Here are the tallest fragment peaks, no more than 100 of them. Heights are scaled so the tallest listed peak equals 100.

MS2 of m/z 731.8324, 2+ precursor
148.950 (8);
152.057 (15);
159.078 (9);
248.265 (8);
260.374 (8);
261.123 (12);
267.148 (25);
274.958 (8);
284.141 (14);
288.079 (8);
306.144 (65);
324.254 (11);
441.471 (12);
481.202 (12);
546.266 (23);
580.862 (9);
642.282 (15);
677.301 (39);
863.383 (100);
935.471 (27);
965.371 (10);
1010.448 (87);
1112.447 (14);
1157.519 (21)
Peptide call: SAFFFWMQENR [near certain, 99%]
Modifications: none
Precursor mass error: +0.2 ppm
Share of listed intensity explained: 61%
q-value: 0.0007
Measured neutral mass: 1461.650 Da
Cleavage: one end was not made by the enzyme
Residues the ladder does not order: S1-A2, Q8-R11
Peaks accounted for: {"y4": 546.266, "y5": 677.301, "y6": 863.383, "y7": 1010.448, "y8": 1157.519, "b2": 159.078, "b3": 306.144}

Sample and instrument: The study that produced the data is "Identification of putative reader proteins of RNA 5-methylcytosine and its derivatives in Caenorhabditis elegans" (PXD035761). Sample source (organism): Caenorhabditis elegans. Recorded for this sample: material: whole worm lysate, RNA bait pulldown; time: gravid adult; medium: NGM plates with E. coli HB101. The digesting enzyme was trypsin. Tandem mass spectra were obtained on Q Exactive. Note that fragments of known charge are reported as if singly charged.